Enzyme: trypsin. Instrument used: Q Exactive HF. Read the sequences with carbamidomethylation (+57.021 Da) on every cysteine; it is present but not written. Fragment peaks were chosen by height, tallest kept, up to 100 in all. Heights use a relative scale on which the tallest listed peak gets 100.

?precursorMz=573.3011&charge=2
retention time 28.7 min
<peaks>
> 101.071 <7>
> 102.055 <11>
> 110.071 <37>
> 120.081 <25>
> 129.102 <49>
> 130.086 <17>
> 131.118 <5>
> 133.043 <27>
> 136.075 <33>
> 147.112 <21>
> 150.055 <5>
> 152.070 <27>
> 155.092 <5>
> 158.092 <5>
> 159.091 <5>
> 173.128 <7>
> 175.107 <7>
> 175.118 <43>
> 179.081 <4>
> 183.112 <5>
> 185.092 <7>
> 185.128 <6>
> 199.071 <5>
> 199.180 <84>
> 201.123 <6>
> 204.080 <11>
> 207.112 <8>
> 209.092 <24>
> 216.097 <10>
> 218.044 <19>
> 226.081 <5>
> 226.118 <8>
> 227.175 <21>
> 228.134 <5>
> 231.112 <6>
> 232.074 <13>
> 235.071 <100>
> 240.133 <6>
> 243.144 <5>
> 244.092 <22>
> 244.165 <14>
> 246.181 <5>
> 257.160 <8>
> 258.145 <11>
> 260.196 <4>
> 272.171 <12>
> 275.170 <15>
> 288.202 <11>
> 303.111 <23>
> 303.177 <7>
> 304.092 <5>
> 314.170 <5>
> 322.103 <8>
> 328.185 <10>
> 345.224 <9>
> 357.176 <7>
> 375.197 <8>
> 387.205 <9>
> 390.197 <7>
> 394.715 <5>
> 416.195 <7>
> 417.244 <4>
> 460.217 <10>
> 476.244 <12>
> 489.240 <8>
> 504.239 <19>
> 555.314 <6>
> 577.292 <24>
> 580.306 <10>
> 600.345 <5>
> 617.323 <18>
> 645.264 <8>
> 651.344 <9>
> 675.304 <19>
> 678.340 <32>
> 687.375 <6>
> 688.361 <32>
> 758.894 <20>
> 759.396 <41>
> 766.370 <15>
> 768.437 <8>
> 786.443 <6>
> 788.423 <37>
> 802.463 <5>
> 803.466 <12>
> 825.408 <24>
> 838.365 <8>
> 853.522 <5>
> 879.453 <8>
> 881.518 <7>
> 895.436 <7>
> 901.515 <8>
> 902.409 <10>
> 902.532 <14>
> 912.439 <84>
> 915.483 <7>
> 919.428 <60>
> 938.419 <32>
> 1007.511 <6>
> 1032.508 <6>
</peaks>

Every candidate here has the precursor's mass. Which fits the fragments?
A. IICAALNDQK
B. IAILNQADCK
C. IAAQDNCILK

Option A, IICAALNDQK. For the b and y ions, the match counts are 12 for A, 3 for B and 4 for C.

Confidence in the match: secure, 99%
Peak assignments: immonium Q = 101.071; y1-18 = 129.102; y1-17 = 130.086; immonium C(cam) = 133.043; y1 = 147.112; a2 = 199.180; b2 = 227.175; y2-18 = 257.160; y2-17 = 258.145; y2 = 275.170; int. CAA = 303.111; b3 = 387.205; y3 = 390.197; int. ICAA = 416.195; y8^2 = 460.217; y4 = 504.239; y5 = 617.323; y6 = 688.361; y7 = 759.396; y8-17 = 902.409; y8 = 919.428; y9 = 1032.508